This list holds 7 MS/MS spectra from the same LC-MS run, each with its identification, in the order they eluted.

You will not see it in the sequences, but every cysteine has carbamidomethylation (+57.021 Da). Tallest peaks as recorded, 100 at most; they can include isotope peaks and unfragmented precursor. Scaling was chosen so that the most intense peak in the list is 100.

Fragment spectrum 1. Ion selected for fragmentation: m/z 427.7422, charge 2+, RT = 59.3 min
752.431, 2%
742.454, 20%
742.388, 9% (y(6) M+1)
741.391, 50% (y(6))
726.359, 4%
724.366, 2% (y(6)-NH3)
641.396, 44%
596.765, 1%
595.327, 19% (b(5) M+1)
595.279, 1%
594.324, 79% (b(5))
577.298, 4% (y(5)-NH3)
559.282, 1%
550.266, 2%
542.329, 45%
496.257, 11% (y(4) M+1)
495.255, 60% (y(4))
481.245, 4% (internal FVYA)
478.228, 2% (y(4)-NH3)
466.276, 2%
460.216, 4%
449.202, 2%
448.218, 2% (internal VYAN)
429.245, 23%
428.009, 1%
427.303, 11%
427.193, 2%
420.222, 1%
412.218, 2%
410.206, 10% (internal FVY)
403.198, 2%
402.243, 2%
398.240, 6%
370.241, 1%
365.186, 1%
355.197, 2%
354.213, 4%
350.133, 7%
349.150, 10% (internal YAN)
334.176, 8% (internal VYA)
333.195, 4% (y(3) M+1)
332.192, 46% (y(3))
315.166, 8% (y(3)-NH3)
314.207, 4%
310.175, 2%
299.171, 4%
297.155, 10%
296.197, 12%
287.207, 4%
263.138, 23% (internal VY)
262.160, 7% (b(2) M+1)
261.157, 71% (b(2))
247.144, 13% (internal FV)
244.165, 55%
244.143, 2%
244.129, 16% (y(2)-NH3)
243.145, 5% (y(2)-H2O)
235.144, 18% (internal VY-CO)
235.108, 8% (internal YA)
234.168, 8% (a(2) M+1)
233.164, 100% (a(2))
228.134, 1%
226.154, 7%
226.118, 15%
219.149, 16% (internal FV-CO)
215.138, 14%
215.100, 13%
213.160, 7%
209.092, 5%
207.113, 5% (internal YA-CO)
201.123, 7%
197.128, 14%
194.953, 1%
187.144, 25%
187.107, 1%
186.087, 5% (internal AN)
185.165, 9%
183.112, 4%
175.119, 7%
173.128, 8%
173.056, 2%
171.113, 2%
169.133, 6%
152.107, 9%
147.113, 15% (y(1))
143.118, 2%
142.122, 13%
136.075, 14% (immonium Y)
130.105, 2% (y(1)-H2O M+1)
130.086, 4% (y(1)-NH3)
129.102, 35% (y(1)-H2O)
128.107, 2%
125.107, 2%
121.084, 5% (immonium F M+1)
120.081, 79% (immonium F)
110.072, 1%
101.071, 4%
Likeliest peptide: IFVYANK
Conf.: confident, 99%
Modified residues: none
Mass error: +0.1 ppm
Protein match: Formyltetrahydrofolate deformylase (purU, B9L5K7)
Protein positions: 265-271
Stretches of unproven order: none

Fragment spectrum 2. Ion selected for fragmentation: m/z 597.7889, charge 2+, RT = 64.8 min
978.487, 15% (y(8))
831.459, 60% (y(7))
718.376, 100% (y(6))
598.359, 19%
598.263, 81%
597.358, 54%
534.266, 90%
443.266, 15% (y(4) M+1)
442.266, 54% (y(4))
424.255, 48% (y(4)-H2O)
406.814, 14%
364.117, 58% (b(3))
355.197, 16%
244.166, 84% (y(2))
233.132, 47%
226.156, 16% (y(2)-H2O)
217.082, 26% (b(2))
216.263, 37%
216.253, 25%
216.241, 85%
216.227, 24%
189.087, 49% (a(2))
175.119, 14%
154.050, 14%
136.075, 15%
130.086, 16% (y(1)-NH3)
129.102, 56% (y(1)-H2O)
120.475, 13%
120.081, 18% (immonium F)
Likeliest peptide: SEM[Oxidation]IFEPTPK
Conf.: confident, 99%
Modified residues: oxidation on M3
Mass error: -0.5 ppm
Protein match: Amidophosphoribosyltransferase (purF, B9L6C7)
Protein positions: 226-235
Stretches of unproven order: S1-E2, F5-E6, P7-T8, P9-K10

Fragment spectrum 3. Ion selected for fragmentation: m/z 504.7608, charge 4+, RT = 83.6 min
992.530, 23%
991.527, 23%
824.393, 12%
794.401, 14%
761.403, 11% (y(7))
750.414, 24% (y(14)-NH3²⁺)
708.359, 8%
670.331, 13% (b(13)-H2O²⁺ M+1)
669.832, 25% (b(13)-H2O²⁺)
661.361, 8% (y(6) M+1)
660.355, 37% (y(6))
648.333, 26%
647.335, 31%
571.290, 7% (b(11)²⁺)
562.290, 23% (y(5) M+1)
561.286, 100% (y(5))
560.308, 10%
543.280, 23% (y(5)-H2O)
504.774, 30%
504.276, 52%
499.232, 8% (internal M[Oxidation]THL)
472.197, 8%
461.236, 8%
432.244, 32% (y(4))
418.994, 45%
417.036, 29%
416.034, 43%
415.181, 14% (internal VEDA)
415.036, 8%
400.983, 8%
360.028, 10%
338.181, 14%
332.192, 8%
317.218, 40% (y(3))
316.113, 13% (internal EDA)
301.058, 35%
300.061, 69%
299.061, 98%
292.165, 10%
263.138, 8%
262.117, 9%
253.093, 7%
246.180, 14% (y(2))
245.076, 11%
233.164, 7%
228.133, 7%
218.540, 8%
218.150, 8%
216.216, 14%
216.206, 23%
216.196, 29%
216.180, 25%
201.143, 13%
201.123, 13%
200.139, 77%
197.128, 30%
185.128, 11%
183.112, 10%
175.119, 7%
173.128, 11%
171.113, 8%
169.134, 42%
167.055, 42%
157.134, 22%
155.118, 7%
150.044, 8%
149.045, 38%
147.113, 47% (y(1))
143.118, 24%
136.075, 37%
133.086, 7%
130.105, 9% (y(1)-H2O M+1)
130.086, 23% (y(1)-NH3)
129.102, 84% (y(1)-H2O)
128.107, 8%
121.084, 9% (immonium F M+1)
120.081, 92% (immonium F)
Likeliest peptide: GGM[Oxidation]THLGKPVFNTVEDAVK
Conf.: fairly confident, 90%
Modified residues: oxidation on M3
Mass error: -0.3 ppm
Protein match: Succinate--CoA ligase [ADP-forming] subunit alpha (sucD, B9L5I5)
Protein positions: 44-62
Stretches of unproven order: G1-F11

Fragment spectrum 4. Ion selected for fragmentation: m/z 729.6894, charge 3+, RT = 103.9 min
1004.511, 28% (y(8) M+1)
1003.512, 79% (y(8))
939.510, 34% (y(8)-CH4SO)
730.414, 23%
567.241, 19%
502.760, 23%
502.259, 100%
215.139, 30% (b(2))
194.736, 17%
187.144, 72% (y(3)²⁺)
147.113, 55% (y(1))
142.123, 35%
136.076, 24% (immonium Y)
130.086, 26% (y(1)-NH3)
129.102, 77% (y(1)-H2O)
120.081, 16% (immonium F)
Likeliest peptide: LTDATYKDFEPEM[Oxidation]QEIIK
Conf.: fairly confident, 90%
Modified residues: oxidation on M13
Mass error: +0.5 ppm
Protein match: Anaerobic ribonucleoside-triphosphate reductase (nrdD, B9L713)
Protein positions: 315-332
Stretches of unproven order: L1-T2, D3-E10, P11-E15

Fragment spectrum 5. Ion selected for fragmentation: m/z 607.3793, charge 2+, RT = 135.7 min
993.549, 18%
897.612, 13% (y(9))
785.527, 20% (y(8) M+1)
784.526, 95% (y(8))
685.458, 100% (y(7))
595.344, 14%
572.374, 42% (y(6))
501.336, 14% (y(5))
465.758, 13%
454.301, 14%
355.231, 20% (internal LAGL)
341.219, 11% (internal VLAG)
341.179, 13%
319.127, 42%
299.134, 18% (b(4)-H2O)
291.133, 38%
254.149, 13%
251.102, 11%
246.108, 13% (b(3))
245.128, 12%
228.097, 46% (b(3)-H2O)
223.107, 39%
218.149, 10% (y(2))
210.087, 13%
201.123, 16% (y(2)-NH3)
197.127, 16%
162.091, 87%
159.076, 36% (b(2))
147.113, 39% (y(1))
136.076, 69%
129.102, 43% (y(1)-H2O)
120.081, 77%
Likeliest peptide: ASSALVLAGLIAK
Conf.: confident, 99%
Modified residues: none
Mass error: -0.1 ppm
Protein match: UDP-N-acetylglucosamine 1-carboxyvinyltransferase (murA, B9L9J9)
Protein positions: 373-385
Stretches of unproven order: A1-S2, G9-I11

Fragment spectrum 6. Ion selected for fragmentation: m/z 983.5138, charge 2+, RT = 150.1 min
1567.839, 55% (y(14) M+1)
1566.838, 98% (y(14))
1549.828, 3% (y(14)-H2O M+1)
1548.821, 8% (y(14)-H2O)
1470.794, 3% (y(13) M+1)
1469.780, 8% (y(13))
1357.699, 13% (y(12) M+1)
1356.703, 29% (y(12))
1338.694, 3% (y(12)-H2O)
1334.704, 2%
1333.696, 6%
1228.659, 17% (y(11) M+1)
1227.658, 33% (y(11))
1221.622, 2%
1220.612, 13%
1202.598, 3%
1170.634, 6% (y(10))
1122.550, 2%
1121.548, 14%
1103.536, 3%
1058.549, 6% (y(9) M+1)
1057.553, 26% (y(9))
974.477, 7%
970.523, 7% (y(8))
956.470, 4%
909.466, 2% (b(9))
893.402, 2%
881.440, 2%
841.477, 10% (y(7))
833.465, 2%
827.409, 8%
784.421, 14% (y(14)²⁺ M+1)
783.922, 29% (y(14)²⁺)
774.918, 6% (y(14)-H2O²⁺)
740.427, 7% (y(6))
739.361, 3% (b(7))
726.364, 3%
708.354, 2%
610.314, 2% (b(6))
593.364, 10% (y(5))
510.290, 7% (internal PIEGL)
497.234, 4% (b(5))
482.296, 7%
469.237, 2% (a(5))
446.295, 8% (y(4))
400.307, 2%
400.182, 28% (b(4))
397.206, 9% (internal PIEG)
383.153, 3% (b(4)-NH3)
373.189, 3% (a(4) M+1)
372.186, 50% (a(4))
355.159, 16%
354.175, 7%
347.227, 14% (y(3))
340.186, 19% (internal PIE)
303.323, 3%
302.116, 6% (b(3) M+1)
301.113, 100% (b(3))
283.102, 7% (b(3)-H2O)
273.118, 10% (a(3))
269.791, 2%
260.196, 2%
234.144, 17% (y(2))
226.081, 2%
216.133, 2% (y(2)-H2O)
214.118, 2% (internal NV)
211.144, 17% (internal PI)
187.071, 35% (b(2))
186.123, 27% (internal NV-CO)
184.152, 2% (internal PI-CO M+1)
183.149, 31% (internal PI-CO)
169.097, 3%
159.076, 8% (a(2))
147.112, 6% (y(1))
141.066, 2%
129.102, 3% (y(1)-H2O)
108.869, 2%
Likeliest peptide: GENVPIEGLSETFFVLSK
Conf.: confident, 99%
Modified residues: none
Mass error: +1.8 ppm
Protein match: DNA-directed RNA polymerase subunit beta (rpoB, B9L7J6)
Protein positions: 1341-1358
Stretches of unproven order: G1-E2

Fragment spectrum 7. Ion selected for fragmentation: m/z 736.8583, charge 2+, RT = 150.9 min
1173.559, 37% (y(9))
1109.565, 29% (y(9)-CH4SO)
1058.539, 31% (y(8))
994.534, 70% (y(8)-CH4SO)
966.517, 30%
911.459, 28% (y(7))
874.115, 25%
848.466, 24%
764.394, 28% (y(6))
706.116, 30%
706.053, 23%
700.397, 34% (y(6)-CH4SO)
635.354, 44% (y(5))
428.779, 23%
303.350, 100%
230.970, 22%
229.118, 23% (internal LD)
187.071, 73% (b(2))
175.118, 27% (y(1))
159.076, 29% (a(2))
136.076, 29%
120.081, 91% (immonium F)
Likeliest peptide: GELDFFESLIM[Oxidation]R
Conf.: confident, 99%
Modified residues: oxidation on M11
Mass error: +0.2 ppm
Protein match: Phosphoserine phosphatase (serB, B9LA50)
Protein positions: 41-52
Stretches of unproven order: G1-E2, S8-M11

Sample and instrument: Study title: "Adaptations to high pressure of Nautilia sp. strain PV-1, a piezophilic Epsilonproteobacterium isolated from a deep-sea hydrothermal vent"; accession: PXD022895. Species of origin: Nautilia sp. PV-1. The study examines how hydrostatic pressure affects protein expression in a piezophilic, thermophilic, chemolithoautotrophic deep-sea vent bacterium. Cells were grown in a high-pressure continuous culture at high pressure (20 MPa) and low pressure, and in low-pressure batch culture, and compared by label-free spectral-counting proteomics with two biological and two technical replicates. The protease used was trypsin. Instrument for these spectra: Q Exactive HF.